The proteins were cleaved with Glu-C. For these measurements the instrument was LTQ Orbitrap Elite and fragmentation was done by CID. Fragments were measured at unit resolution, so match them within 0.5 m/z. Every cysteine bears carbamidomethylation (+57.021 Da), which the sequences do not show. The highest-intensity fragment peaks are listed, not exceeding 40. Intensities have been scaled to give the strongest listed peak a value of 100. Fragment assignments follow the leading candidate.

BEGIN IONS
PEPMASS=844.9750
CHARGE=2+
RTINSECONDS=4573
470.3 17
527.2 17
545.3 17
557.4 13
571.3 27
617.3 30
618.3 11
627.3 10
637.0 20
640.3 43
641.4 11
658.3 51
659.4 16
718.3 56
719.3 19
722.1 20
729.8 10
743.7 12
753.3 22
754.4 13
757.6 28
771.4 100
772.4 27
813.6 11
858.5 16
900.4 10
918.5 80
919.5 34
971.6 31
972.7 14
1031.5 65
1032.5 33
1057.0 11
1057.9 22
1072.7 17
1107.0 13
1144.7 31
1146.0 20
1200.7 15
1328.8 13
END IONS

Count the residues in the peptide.
Peptide length = 16 residues.

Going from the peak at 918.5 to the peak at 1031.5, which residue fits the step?
A gap of 113.0 fits leucine or isoleucine (L/I), residue mass 113.1.

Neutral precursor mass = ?
Result 1687.935 Da; calc: (m/z − 1.00728) × 2.

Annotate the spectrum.
y6 617.3, y7 718.3, y9 918.5, y10 1031.5, y11 1144.7, y12 2+ 637.0, b5 545.3, b6 658.3, b8 858.5, b9 971.6, b10 1072.7, b11 1200.7, b13 1328.8, b14 2+ 722.1, b5-H2O 527.2, b6-H2O 640.3, b7 or b15 2+ 771.4, y6 iso1 618.3, b6 iso1 659.4, y7 iso1 719.3, y9 iso1 919.5, b9 iso1 972.7, y10 iso1 1032.5

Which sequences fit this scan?
ITSDKLLSLTKAGNVE
Match probability: 95%
Competing matches: ITSDKLLSLTKAANVD [5%]
The evidence is split between these peptides.

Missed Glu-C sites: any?
Zero missed sites.

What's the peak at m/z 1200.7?
m/z 1200.7 is identified as b11, representing the first 11 residues (ITSDKLLSLTK), charge 1+.